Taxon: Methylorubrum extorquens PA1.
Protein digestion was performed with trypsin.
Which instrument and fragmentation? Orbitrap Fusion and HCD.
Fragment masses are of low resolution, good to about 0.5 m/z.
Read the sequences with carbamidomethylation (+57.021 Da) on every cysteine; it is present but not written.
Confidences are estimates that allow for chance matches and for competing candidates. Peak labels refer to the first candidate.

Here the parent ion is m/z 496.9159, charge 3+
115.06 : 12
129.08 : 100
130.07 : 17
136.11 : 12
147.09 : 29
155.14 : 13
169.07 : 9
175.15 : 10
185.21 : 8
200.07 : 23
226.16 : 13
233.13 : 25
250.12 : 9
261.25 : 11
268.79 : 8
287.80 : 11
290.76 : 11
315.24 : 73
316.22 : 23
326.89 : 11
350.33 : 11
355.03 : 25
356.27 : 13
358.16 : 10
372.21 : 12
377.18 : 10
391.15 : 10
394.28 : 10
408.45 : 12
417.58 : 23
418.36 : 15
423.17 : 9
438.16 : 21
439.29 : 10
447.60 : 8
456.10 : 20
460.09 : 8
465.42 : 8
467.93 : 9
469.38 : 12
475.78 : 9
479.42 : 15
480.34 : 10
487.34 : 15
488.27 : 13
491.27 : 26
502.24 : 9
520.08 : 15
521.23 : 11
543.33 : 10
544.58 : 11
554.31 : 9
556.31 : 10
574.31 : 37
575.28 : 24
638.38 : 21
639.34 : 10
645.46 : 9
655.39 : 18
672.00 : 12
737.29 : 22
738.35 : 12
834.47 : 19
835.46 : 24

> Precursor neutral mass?
1487.726 Da, the result of (m/z minus 1.00728) times 3.

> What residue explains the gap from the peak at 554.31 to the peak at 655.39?
A difference of 101.08 is observed; it matches threonine (T), residue mass 101.05.

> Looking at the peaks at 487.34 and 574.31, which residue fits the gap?
The separation is 86.97, consistent with serine (S) at residue mass 87.03.

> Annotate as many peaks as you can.
y1 147.09
y3 315.24
y5 487.34
y6 574.31
y7 737.29
y8 834.47
y13^2 645.46
b6 554.31
b7 655.39
b14^2 672.00
y1-18 129.08
y6-18 556.31
b6-18^2 268.79
precursor-18^3 491.27
imm(Y) 136.11
y7 isotope 738.35

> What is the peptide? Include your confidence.
AKPGAETPYSGDPAK (prob. 0.99)

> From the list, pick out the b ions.
b6, b7 and b14.

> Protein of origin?
Multicopper oxidase (TK0001_3447, A0A2N9ARV6), residues 360 to 374.

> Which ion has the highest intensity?
m/z 129.08 = y1-18; the last residue (K), charge 1+ after loss of water.

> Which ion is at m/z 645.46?
At m/z 645.46 the ion is y13^2, which denotes the last 13 residues (PGAETPYSGDPAK), charge 2+.